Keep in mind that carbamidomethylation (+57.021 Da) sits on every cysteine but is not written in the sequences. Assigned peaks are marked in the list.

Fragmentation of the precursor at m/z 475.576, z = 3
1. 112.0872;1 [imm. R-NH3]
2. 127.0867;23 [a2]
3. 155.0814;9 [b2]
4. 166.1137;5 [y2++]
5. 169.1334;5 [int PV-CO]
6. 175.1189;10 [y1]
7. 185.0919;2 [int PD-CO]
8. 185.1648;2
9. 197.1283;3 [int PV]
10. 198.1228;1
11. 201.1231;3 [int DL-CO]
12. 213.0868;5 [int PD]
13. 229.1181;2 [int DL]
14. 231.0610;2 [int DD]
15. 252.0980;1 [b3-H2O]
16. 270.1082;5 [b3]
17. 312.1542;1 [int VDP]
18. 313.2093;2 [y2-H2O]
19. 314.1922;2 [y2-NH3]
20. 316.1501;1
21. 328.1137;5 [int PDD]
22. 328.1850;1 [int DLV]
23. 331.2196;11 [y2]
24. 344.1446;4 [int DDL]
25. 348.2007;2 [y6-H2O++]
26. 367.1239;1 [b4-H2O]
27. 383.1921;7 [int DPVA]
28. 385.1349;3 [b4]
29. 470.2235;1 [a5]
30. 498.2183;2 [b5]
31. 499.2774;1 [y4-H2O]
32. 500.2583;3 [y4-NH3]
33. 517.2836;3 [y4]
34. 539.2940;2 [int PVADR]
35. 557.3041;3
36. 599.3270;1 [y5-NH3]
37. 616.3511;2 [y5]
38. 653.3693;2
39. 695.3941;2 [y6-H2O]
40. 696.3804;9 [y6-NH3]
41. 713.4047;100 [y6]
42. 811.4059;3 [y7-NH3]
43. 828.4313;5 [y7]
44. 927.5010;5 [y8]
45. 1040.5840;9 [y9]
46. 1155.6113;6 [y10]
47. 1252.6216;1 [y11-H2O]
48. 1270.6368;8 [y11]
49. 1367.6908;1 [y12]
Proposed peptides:
1. GPDDLVDPVADRR [99%]
Modified residues: none | Chemical formula: C59H97N19O22 | Explained intensity: 97% | Cleavages seen: 11 of 12 | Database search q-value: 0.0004 | Precursor neutral mass: 1423.706 Da

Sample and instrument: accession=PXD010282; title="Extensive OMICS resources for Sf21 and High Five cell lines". The study covers Spodoptera frugiperda and Trichoplusia ni. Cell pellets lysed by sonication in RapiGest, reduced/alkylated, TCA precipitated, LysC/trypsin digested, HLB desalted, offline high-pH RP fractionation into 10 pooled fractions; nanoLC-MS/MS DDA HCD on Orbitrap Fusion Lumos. Protein digestion was performed with trypsin. These are deconvoluted peaks, so an ion of higher charge, the precursor included, can appear at its 1+ m/z.